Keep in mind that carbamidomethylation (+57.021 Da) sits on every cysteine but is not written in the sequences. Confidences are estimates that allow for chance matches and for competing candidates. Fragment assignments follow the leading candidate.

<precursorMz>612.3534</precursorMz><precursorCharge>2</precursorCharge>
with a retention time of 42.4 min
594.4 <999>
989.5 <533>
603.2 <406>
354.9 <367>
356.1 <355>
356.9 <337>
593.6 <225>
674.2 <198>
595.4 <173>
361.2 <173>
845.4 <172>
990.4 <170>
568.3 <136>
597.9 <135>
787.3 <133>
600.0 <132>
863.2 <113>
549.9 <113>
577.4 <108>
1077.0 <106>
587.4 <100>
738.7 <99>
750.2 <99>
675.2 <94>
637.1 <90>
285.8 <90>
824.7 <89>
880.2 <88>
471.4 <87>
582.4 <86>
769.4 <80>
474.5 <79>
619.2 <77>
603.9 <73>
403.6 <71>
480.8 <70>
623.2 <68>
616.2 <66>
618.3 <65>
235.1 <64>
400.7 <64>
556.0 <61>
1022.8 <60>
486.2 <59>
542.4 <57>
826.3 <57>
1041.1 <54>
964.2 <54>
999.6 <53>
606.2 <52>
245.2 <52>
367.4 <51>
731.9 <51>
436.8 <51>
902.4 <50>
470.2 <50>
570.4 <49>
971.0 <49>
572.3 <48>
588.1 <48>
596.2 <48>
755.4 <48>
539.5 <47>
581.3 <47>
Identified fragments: 361.2 y3+, 587.4 y5+, 674.2 y6+, 787.3 y7+, 902.4 y8+, 989.5 y9+, 235.1 b2+, 436.8 b4+, 549.9 b5+, 637.1 b6+, 750.2 b7+, 863.2 b8+, 964.2 b9+, 769.4 y7-H2O+, 619.2 b6-H2O+, 845.4 b8-H2O+, 603.2 precursor-H2O++, 675.2 y6+ 13C, 990.4 y9+ 13C
Best hit: FSSDLSLLTLK
Confidence: high, 99%
Lower-ranked matches: none found
Mods: none | Chemical formula: C56H94N12O18 | Calculated mass: 1222.6809 Da | Error: +9.3 ppm | Matched intensity: 35% | Bonds covered: 8 of 10 | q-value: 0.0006 | Protein: AraC-like DNA-binding protein (C8U37_11653, A0A2T5IFY8) | Location: 14-24 | Species: Trichococcus patagoniensis | Order taken from the database: F1-S2, L10-K11

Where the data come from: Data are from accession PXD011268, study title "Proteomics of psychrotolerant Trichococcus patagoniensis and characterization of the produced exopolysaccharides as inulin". Sample source (organism): Trichococcus patagoniensis. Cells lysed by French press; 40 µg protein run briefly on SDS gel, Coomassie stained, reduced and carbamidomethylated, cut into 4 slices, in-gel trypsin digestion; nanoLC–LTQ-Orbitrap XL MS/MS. Experimental condition: strain: DSM 18806T; material: cells; treatment: growth at 30 °C; extract: French press lysate, in-gel tryptic digest; fraction: gel slice c. Cleavage enzyme: trypsin. Peptides were fragmented with CID. Low-resolution MS/MS; allow 0.5 m/z on fragment masses.